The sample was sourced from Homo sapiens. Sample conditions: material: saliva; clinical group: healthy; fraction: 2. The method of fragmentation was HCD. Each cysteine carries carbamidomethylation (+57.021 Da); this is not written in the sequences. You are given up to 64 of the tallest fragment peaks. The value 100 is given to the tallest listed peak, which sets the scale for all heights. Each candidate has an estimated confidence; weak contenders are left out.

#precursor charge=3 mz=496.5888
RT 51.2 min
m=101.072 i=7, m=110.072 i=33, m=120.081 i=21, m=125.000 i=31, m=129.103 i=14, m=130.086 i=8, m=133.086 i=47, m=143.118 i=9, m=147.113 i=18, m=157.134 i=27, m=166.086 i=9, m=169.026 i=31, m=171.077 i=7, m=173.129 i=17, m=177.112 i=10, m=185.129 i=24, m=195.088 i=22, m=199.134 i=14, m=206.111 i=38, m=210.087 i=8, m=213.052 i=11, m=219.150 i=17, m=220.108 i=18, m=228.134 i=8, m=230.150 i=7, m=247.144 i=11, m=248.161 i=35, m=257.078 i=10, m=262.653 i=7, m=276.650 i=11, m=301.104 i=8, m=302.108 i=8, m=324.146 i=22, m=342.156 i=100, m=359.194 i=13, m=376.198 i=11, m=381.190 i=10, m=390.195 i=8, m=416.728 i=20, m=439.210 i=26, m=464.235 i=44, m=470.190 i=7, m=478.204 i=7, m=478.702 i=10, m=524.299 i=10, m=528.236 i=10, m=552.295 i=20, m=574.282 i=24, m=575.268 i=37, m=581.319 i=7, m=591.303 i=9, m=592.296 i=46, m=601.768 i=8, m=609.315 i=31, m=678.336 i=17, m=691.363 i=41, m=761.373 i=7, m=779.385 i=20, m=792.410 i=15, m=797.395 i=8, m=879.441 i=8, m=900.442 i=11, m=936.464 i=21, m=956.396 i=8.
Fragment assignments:
147.11  y1 +K
248.16  y2 +T
464.24  y4 +SE
592.30  y5 +Q
691.36  y6 +V
792.41  y7 +T
879.44  y8 +S
936.46  y9 +G
195.09  b2 +HG
342.16  b3 +F
439.21  b4 +P
220.11  b4++
552.30  b5 +L
276.65  b5++
609.32  b6 +G
797.40  b8 +ST
129.10  y1-H2O
130.09  y1-NH3
230.15  y2-H2O
359.19  y3-H2O
574.28  y5-H2O
575.27  y5-NH3
324.15  b3-H2O
591.30  b6-H2O
678.34  b7-H2O
779.39  b8-H2O
390.20  b8-H2O++
524.30  a5
581.32  a6
228.13  internal-VQ
101.07  immonium Q
110.07  immonium H
120.08  immonium F
Putative IDs:
1. HGFPLGSTVQSETK 99%
Modified residues: none | Elemental formula: C65H102N18O22 | Explained intensity: 61% | Bonds covered: 11 of 13 | From protein: Guanylate-binding protein 6 (GBP6, Q6ZN66) | Location: 63-76 | Neutral mass: 1486.745 Da